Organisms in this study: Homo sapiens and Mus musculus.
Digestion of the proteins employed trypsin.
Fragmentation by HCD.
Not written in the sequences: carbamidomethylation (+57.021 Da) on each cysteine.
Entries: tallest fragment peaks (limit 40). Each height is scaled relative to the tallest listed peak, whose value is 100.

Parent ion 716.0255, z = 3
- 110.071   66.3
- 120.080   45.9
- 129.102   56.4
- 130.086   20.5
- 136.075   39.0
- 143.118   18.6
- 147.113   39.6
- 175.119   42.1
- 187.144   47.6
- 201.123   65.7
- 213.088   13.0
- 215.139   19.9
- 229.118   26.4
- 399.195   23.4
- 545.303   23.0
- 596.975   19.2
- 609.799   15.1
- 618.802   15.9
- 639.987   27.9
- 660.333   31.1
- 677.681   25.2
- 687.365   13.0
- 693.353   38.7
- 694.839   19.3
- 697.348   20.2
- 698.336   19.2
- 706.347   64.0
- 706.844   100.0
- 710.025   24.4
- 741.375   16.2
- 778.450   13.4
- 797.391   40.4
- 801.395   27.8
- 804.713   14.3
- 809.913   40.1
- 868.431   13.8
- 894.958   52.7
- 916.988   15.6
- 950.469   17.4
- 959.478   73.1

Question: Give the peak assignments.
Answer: 175.119 (y1), 545.303 (y4), 660.333 (y5), 797.391 (y6), 399.195 (y6²⁺), 741.375 (y12²⁺), 809.913 (y13²⁺), 894.958 (y15²⁺), 596.975 (y15³⁺), 959.478 (y16²⁺), 639.987 (y16³⁺), 677.681 (y17³⁺), 229.118 (b2), 618.802 (b11²⁺), 801.395 (b14²⁺), 950.469 (y16-H2O²⁺), 609.799 (b11-H2O²⁺), 201.123 (a2), 710.025 (precursor-H2O³⁺), 110.071 (immonium H)

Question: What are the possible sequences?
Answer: DLEGLHRAEQSLHDLQER
Confidence in the match: 99%